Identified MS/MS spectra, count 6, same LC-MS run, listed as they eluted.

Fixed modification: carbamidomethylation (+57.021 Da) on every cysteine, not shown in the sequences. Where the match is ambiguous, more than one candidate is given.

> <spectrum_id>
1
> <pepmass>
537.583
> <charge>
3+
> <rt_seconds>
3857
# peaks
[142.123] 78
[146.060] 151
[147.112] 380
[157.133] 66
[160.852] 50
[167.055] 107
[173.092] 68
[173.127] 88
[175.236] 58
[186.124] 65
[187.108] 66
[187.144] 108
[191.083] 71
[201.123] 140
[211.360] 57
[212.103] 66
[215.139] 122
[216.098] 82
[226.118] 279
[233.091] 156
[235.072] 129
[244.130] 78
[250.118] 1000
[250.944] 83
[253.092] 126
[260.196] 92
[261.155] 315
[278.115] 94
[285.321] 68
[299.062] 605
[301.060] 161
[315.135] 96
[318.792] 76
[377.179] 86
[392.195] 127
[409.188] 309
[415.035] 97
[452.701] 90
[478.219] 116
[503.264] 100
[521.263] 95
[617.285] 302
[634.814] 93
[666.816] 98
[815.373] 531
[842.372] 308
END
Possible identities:
1. NYVTLDHM[+15.9949]EVMNK with an M+1 precursor | high
Assigned peaks:
147.112,y1
244.130,y2-NH3
250.118,a2
261.155,y2
278.115,b2
377.179,b3
392.195,y3
452.701,y7++
617.285,y10++
634.814,y11-CH4SO++
666.816,y11++

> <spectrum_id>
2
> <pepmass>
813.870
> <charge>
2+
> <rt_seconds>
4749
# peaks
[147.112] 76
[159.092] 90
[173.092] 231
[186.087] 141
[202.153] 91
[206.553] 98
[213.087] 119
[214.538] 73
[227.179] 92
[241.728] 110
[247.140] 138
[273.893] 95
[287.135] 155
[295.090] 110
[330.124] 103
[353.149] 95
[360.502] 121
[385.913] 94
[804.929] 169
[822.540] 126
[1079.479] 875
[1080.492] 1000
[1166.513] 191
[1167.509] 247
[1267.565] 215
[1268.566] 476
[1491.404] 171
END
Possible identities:
1. ATGQTSPDFNGDTWK with an M+2 precursor | fairly high
Assigned peaks:
147.112,y1
159.092,imm W
173.092,b2
287.135,internal TGQ
1079.479,y9
1080.492,y9 M+1
1166.513,y10
1167.509,y10 M+1
1267.565,y11
1268.566,y11 M+1

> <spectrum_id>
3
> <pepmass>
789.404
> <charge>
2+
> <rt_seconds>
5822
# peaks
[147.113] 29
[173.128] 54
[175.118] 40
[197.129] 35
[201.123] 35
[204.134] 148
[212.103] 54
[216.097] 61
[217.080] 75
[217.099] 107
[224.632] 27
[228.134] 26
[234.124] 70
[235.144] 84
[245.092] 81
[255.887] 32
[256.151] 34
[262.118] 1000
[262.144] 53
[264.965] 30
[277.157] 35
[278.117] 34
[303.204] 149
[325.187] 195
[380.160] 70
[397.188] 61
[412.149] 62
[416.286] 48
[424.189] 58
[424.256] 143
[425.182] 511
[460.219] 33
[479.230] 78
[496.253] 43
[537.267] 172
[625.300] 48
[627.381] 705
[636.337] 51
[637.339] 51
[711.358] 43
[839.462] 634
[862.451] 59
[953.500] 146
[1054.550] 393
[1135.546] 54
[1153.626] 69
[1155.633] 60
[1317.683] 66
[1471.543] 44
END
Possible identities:
1. FNYVTNPDPNLVGK | high
Assigned peaks:
147.113,y1
173.128,internal VT-CO
201.123,internal VT
204.134,y2
212.103,internal NP
216.097,internal TN
228.134,internal NL
234.124,a2
245.092,b2-NH3
262.118,b2
303.204,y3
325.187,internal PNL
397.188,a3
416.286,y4
424.256,internal PNLV
425.182,b3
537.267,internal PDPNL
625.300,b5
627.381,y6
636.337,internal PDPNLV
839.462,y8
953.500,y9
1054.550,y10
1153.626,y11

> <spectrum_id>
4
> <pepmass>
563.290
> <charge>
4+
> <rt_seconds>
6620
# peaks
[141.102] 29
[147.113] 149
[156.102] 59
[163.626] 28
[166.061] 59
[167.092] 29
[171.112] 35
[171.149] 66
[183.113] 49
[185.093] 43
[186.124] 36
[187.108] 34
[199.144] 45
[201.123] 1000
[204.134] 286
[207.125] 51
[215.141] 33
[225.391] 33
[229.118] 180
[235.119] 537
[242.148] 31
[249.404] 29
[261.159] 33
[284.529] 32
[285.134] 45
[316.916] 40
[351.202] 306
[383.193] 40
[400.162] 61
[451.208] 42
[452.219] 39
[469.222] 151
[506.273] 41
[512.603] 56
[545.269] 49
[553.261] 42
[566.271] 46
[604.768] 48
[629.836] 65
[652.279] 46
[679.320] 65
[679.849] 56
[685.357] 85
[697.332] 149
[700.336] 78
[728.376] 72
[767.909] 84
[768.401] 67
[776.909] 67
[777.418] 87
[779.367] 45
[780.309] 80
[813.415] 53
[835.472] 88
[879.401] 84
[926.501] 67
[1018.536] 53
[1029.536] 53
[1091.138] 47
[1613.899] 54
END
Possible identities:
1. DIPHFSPPTVEGHSGNLIFGK with an M+1 precursor | fairly high
Assigned peaks:
147.113,y1
185.093,internal SP
186.124,y2-H2O
187.108,y2-NH3
201.123,a2
204.134,y2
207.125,internal PH-CO
229.118,b2
235.119,internal PH
261.159,internal IF
285.134,internal HF
351.202,y3
383.193,internal SPPT
469.222,internal PHFS
506.273,y10-H2O++
566.271,internal PHFSP
679.320,b6-H2O
679.849,y13++
697.332,b6
728.376,y14++
767.909,y15-H2O++
768.401,y15-NH3++
776.909,y15++
835.472,y8
1029.536,y10

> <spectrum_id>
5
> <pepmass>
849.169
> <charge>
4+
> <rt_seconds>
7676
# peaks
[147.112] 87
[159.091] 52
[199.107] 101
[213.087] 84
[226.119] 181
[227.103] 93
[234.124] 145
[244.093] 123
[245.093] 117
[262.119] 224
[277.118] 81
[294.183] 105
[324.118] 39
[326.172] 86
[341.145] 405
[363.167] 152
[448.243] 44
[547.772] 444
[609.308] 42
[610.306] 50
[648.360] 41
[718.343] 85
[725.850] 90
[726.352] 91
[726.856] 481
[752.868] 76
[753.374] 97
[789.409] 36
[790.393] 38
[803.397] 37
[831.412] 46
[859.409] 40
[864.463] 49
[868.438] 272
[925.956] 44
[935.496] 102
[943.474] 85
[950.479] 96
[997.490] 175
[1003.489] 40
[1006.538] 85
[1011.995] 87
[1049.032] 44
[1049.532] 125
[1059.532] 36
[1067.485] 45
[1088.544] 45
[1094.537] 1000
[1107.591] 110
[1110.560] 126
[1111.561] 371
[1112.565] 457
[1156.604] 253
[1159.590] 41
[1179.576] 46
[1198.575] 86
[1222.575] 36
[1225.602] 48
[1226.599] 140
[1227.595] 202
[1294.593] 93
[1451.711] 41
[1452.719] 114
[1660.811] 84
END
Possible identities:
1. NFTPDLLTDQTSAHDPLVGYIPEGYTVETAK with an M+1 precursor | fairly high
Assigned peaks:
147.112,y1
234.124,a2
245.093,b2-NH3
262.119,b2
326.172,internal PDL
363.167,b3
448.243,y4
547.772,y10++
648.360,y6
868.438,y8
997.490,y9
1003.489,b19-NH3++
1011.995,b19++
1094.537,y10
1179.576,y22-H2O++
1198.575,b22++

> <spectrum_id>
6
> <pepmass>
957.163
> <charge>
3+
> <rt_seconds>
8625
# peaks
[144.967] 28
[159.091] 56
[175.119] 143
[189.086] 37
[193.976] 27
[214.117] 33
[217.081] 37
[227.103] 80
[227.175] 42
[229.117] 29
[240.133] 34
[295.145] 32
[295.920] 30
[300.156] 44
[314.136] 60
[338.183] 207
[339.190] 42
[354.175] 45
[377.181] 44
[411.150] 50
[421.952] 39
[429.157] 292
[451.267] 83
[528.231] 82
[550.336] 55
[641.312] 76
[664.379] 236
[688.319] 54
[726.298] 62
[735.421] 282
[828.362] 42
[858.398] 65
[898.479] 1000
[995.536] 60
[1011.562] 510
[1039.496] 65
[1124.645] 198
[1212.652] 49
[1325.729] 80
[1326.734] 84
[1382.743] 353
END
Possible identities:
1. DTPESDVLSLTASGLGGGSLIYANVLYR with an M+1 precursor | fairly high
Assigned peaks:
175.119,y1
189.086,a2
214.117,internal NV
217.081,b2
227.103,internal PE
227.175,internal LI
314.136,b3
338.183,y2
451.267,y3
528.231,internal PESDV
550.336,y4
641.312,internal PESDVL
664.379,y5
726.298,b7-H2O
735.421,y6
898.479,y7
1011.562,y8
1039.496,b10-H2O
1124.645,y9
1325.729,y12
1326.734,y12 M+1
1382.743,y13

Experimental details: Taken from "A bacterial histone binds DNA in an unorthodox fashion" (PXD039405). Conditions of this sample: organism: Bdellovibrio bacteriovorus; material: cells; extract: whole cell extract; method: Q Exactive, HCD, 120 min gradient. For digestion, trypsin was used. The spectra were recorded with HCD fragmentation.